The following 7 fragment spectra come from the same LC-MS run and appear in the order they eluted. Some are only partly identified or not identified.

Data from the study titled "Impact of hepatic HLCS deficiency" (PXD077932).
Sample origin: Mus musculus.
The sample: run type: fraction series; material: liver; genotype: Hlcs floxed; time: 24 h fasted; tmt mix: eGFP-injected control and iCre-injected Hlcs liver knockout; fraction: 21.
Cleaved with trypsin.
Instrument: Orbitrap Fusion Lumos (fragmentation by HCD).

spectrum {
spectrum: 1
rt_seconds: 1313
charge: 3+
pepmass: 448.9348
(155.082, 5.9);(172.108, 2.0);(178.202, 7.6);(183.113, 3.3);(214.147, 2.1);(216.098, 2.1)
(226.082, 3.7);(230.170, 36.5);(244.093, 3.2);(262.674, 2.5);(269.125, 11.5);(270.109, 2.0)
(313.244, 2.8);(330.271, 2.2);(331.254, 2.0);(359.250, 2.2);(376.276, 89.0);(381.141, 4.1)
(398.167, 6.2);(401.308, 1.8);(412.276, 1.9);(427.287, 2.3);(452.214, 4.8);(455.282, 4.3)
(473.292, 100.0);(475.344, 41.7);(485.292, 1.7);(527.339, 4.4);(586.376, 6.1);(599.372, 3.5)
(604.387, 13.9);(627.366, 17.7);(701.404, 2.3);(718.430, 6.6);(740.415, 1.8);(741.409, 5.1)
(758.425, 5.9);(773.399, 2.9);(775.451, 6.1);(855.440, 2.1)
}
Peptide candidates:
* [TMT6plex]-KDPGNEVK[TMT6plex] - 50%
* K[TMT6plex]DPGNEVK[TMT6plex] - 45%
The fragments leave the site open.
Assigned peaks, taking the likeliest candidate:
376.276: y1
475.344: y2
604.387: y3
718.430: y4
775.451: y5
473.292: b2
627.366: b4
741.409: b5
359.250: y1-NH3
586.376: y3-H2O
701.404: y4-NH3
758.425: y5-NH3
455.282: b2-H2O
330.271: a1
599.372: a4
155.082: int(PG)
216.098: int(NE-CO)
226.082: int(NE-H2O)
244.093: int(NE)
269.125: int(PGN)
270.109: int(DPG)
398.167: int(PGNE)
230.170: intact tag

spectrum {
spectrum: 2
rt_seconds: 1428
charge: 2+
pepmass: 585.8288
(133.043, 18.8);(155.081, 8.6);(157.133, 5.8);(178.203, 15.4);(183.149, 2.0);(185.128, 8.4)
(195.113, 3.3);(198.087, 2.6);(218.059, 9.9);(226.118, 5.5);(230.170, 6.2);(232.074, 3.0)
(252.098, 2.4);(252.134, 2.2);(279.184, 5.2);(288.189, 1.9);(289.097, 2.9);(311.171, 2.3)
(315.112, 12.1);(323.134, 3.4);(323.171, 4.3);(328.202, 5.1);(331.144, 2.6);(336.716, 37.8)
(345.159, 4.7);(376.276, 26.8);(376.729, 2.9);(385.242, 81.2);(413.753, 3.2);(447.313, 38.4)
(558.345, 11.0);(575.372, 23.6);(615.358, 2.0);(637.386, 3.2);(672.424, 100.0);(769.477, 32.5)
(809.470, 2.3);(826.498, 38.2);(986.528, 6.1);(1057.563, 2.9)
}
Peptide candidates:
* IAC[Carbamidomethyl]GPPQAK[TMT6plex] - 99%
Assigned peaks:
376.276: y1
447.313: y2
575.372: y3
672.424: y4
336.716: y4++
769.477: y5
385.242: y5++
826.498: y6
413.753: y6++
986.528: y7
1057.563: y8
185.128: b2
345.159: b3
558.345: y3-NH3
328.202: y4-NH3++
376.729: y5-NH3++
809.470: y6-NH3
157.133: a2
155.081: int(GP)
195.113: int(PP)
218.059: int(C[Carbamidomethyl]G)
226.118: int(PQ)
232.074: int(AC[Carbamidomethyl])
252.134: int(GPP)
289.097: int(AC[Carbamidomethyl]G)
315.112: int(C[Carbamidomethyl]GP)
323.171: int(PPQ)
133.043: immonium C(cam)
230.170: intact tag

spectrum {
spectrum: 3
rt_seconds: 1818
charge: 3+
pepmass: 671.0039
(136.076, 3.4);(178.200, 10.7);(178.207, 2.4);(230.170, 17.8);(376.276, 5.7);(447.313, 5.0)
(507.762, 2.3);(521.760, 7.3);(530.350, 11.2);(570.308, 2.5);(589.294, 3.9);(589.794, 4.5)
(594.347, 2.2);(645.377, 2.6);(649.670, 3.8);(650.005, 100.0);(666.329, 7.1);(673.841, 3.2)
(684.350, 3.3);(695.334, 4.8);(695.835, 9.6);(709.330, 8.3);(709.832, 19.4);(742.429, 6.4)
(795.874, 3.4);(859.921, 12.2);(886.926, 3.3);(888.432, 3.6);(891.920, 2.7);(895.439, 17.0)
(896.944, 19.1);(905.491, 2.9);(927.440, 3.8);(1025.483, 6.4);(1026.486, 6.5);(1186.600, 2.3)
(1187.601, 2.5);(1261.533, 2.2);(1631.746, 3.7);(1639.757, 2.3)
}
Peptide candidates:
* [TMT6plex]-PGGENSRDYPDM[Oxidation]AK[TMT6plex] - 90%
Assigned peaks:
376.276: y1
447.313: y2
594.347: y3
570.308: b4
684.350: b5
521.760: b8++
709.330: b11++
530.350: y3-CH4SO
645.377: y4-CH4SO
742.429: y5-CH4SO
905.491: y6-CH4SO
1025.483: b8-NH3
649.670: parent-CH4SO+++
136.076: immonium Y
230.170: intact tag
1026.486: b8-NH3 13C

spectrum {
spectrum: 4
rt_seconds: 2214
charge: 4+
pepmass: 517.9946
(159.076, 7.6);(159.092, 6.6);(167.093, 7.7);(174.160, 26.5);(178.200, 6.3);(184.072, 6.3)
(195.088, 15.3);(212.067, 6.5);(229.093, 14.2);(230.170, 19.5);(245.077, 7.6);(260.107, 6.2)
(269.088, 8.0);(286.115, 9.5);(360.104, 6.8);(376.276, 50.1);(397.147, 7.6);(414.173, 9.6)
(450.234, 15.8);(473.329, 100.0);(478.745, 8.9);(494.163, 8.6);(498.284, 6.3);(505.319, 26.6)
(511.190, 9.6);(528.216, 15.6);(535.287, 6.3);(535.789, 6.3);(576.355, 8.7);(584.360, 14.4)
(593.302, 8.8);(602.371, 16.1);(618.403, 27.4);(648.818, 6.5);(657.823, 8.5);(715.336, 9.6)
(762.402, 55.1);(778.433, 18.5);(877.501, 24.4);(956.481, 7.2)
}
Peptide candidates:
* NNGQNLDEDLGHC[Carbamidomethyl]EPK[TMT6plex] - 99%
Assigned peaks:
376.276: y1
473.329: y2
602.371: y3
762.402: y4
450.234: y5++
956.481: y6
478.745: y6++
535.287: y7++
229.093: b2
286.115: b3
414.173: b4
528.216: b5
584.360: y3-H2O
212.067: b2-NH3
269.088: b3-NH3
397.147: b4-NH3
511.190: b5-NH3
167.093: int(GH-CO)
195.088: int(GH)
245.077: int(DE)
360.104: int(DED)
230.170: intact tag
535.789: y7++ 13C

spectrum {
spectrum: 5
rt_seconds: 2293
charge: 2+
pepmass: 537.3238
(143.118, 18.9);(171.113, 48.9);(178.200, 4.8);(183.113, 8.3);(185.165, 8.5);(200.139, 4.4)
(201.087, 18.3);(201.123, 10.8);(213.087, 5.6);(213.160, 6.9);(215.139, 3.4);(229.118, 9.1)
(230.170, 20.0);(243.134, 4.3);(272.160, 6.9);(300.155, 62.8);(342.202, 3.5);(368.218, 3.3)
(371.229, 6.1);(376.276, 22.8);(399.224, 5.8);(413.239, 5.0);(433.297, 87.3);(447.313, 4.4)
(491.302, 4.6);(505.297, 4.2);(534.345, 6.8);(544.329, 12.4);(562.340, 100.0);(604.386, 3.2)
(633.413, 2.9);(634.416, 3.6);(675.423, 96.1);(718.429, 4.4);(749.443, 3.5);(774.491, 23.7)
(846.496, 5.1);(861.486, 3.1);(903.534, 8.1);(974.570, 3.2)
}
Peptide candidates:
* VAEVLEGK[TMT6plex] - 99%
Assigned peaks:
376.276: y1
433.297: y2
562.340: y3
675.423: y4
774.491: y5
903.534: y6
974.570: y7
171.113: b2
300.155: b3
399.224: b4
544.329: y3-H2O
143.118: a2
272.160: a3
371.229: a4
185.165: int(VL-CO)
201.087: int(AE)
201.123: int(EV-CO)
213.160: int(VL)
215.139: int(LE-CO)
229.118: int(EV)
243.134: int(LE)
342.202: int(EVL)
413.239: int(AEVL)
230.170: intact tag

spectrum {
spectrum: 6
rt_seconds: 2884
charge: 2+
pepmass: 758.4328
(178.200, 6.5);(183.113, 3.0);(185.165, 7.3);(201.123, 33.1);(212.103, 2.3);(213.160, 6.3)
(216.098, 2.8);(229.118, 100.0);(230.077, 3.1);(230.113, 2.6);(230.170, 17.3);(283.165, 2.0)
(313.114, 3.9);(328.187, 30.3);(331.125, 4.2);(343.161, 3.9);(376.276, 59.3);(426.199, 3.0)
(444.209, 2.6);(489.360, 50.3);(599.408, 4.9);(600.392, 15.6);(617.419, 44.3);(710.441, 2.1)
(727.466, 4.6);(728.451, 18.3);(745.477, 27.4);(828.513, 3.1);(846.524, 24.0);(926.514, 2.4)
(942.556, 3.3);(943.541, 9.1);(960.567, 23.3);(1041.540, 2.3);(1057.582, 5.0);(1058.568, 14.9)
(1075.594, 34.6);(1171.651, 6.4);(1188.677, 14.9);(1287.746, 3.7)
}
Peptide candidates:
* VEVLDNTQQLK[TMT6plex] - 99%
Assigned peaks:
376.276: y1
489.360: y2
617.419: y3
745.477: y4
846.524: y5
960.567: y6
1075.594: y7
1188.677: y8
1287.746: y9
229.118: b2
328.187: b3
599.408: y3-H2O
600.392: y3-NH3
727.466: y4-H2O
728.451: y4-NH3
828.513: y5-H2O
942.556: y6-H2O
943.541: y6-NH3
1057.582: y7-H2O
1058.568: y7-NH3
1171.651: y8-NH3
201.123: a2
185.165: int(VL-CO)
212.103: int(TQ-H2O)
213.160: int(VL)
216.098: int(NT)
230.077: int(DN)
230.113: int(TQ)
313.114: int(DNT-H2O)
331.125: int(DNT)
343.161: int(LDN)
444.209: int(LDNT)
230.170: intact tag

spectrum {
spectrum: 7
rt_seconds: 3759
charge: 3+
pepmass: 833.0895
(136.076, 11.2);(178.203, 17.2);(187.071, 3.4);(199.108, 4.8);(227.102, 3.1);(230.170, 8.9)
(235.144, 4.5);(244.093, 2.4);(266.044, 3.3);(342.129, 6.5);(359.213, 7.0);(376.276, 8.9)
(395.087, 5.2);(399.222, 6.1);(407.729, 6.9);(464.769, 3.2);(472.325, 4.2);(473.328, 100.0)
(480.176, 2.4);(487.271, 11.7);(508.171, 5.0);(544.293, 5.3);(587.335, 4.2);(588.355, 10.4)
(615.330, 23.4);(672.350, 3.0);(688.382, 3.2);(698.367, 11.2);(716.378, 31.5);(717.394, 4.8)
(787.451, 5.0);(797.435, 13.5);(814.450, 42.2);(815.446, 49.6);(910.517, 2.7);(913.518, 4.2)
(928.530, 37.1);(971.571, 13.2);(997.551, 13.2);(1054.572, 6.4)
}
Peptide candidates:
* [TMT6plex]-EQGATVLC[Trioxidation]GGEVYVPEDPK[TMT6plex] - 80%
Assigned peaks:
376.276: y1
473.328: y2
588.355: y3
717.394: y4
814.450: y5
407.729: y5++
913.518: y6
359.213: b1
487.271: b2
544.293: b3
615.330: b4
716.378: b5
815.446: b6
928.530: b7
672.350: y10-H2O++
698.367: b5-H2O
797.435: b6-H2O
910.517: b7-H2O
587.335: a4
688.382: a5
787.451: a6
187.071: int(GE)
199.108: int(PE-CO)
227.102: int(PE)
244.093: int(GGE)
266.044: int(C[Trioxidation]GG)
342.129: int(PED)
395.087: int(C[Trioxidation]GGE)
136.076: immonium Y
230.170: intact tag